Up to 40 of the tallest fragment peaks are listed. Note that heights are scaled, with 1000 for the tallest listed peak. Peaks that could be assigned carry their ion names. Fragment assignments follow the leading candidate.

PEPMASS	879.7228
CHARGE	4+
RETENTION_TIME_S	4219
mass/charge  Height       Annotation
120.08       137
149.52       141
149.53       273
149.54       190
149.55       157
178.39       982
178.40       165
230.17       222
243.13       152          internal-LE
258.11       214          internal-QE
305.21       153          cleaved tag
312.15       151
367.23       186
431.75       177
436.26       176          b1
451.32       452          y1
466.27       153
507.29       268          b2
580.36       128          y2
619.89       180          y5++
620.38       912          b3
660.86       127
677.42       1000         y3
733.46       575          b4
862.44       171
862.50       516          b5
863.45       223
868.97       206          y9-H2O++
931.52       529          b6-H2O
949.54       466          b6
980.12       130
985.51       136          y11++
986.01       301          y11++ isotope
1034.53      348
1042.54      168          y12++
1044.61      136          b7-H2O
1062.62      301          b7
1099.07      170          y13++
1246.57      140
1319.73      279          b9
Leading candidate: (tmtpro)-MAILESLQELNTNEEEEK(tmtpro)EPEK(tmtpro)
Confidence in the match: 0.99
Elemental formula: C133[13C]21H254N30[15N]6O53S
Bond coverage: 14 of 21
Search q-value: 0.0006
Protein: Protein SPP41 (SPP41, P38904)
Measured neutral mass: 3514.862 Da
Order taken from the database: Q8-E9, T12-E17, K18-E19

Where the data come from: The sample under study is from Saccharomyces cerevisiae. The sample: strain: W303; material: cells; genotype: wild type; medium: YEPD (yeast extract, peptone, glucose); method: TMT isobaric labelling. Proteolytic enzyme: trypsin. Precursors were fragmented using HCD.